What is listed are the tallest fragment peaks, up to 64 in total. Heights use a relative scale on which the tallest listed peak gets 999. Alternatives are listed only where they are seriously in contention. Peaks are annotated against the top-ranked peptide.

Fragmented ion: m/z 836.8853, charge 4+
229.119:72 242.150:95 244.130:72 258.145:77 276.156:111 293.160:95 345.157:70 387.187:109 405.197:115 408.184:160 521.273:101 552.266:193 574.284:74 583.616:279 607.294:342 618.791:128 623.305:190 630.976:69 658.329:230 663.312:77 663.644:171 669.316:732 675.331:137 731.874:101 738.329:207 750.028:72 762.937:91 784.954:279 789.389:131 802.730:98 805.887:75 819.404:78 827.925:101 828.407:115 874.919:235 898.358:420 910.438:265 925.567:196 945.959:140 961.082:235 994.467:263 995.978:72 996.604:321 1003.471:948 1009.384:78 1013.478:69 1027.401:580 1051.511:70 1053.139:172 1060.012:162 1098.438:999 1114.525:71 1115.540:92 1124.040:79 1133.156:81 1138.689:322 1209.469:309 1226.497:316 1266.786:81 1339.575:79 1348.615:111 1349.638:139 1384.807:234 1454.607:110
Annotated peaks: 229.119 internal ID; 242.150 internal LQ; 258.145 y2-H2O; 276.156 y2; 293.160 b2; 387.187 y3-H2O; 405.197 y3; 408.184 b3; 521.273 b4; 552.266 y4; 583.616 b15+++; 607.294 b16+++; 618.791 b10++; 623.305 y5; 630.976 b17+++; 658.329 b5; 669.316 b18+++; 675.331 b11++; 731.874 b12++; 738.329 y6; 789.389 b13++; 874.919 b15++; 898.358 y7; 910.438 b16++; 945.959 b17++; 994.467 b18-H2O++; 1003.471 b18++; 1009.384 y8-H2O; 1027.401 y8; 1060.012 b19++; 1098.438 y9; 1124.040 b20++; 1209.469 y10-NH3; 1226.497 y10; 1339.575 y11; 1454.607 y12
Best candidate: (ac)-HIDIHPENTHILDGNAADLQAEC(cam)DAFEEK, probability 55%

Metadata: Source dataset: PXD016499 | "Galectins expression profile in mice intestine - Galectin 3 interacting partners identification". The material is from Mus musculus. The sample: strain: C57BL/6; material: jejunum enterocytes. Digest: trypsin. Ions fragmented via HCD.